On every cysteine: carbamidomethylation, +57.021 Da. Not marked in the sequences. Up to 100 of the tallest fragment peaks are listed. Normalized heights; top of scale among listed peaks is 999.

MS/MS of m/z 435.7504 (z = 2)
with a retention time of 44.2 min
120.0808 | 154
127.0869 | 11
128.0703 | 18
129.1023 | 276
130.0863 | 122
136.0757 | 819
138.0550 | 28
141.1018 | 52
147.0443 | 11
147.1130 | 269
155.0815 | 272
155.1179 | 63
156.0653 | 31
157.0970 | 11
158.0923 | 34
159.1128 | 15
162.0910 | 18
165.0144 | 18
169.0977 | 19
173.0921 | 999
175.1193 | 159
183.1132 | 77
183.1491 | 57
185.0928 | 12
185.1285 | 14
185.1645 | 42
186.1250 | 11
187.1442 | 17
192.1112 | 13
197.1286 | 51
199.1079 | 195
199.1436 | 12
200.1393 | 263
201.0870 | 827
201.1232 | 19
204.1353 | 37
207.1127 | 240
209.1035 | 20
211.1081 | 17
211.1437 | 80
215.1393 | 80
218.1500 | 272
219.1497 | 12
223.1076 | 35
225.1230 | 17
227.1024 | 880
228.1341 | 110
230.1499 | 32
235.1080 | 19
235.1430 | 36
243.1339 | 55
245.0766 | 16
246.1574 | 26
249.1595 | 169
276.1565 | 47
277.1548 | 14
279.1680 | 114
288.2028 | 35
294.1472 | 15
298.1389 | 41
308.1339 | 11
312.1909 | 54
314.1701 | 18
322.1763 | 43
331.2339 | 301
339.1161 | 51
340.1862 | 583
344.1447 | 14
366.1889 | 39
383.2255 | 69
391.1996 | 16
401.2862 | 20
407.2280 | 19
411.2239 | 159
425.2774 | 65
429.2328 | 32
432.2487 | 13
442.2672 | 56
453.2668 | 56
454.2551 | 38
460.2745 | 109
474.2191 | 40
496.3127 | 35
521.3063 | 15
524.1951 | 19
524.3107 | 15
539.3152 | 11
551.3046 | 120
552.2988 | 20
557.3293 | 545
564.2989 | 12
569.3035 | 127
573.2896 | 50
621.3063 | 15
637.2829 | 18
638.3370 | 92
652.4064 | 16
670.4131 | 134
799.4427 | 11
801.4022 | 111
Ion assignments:
  147.1130 y1 +K
  218.1500 y2 +A
  331.2339 y3 +I
  460.2745 y4 +E
  557.3293 y5 +P
  279.1680 y5(2+)
  670.4131 y6 +L
  201.0870 b2 +AE
  314.1701 b3 +L
  411.2239 b4 +P
  129.1023 y1-18
  130.0863 y1-17
  200.1393 y2-18
  201.1232 y2-17
  442.2672 y4-18
  539.3152 y5-18
  652.4064 y6-18
  173.0921 a2
  322.1763 internal ELP-18
  340.1862 internal ELP
Proposed peptide: AELPEIAK, secure, 99%
PTMs: none | Monoisotopic mass: 869.4858 Da | Mass error: +0.5 ppm | Backbone bonds with an ion: 6 of 7 | Protein: Conserved domain protein (TDE_2369, Q73K53) | Protein's organism: Treponema denticola

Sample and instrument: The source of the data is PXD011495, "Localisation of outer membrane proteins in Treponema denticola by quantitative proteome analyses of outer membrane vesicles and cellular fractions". The sample derives from Treponema denticola ATCC 35405. Peptides were produced with trypsin as the protease. Mass spectrometer used: Q Exactive.